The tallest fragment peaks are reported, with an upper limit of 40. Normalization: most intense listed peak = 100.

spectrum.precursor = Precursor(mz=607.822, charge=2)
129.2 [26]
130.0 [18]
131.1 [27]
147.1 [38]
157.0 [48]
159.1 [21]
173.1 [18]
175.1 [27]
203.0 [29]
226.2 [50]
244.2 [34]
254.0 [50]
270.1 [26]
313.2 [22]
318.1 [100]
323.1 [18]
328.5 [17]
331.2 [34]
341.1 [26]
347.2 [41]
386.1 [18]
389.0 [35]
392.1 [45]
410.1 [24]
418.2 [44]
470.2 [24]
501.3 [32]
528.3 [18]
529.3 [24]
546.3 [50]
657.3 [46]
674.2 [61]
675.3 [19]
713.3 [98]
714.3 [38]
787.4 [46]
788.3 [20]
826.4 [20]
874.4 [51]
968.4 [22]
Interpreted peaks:
ion	m/z
y1	147.1
a3	226.2
b3	254.0
a4	313.2
b4-H2O	323.1
b4	341.1
y3	347.2
b5-H2O	410.1
y4	418.2
y5-H2O	528.3
y5-NH3	529.3
y5	546.3
y6	674.2
y6+i	675.3
y7	787.4
y7+i	788.3
y8	874.4
Sequence: [Ammonia-loss]-QAASSLQQASLK
Conf.: 0.99
Alternative assignments: n/a
Modifications: ammonia loss on the N-terminus; Formula: C51H87N15O19; Monoisotopic mass: 1213.6303 Da; Protein match: Stress-70 protein, mitochondrial (Hspa9, P48721); Taxon: Rattus norvegicus; Neutral mass: 1213.629 Da; Residues whose order the peaks leave open: Q1-A3, S10-L11

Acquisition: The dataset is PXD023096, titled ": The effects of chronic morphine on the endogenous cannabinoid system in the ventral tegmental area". In terms of species, the sample is from Rattus norvegicus. Sample details: strain: Sprague Dawley; material: ventral tegmental area tissue; extract: RIPA lysate, SDS-PAGE in-gel trypsin digest. Acquisition instrument: Orbitrap Fusion Lumos. Fragment tolerance: 0.5 m/z.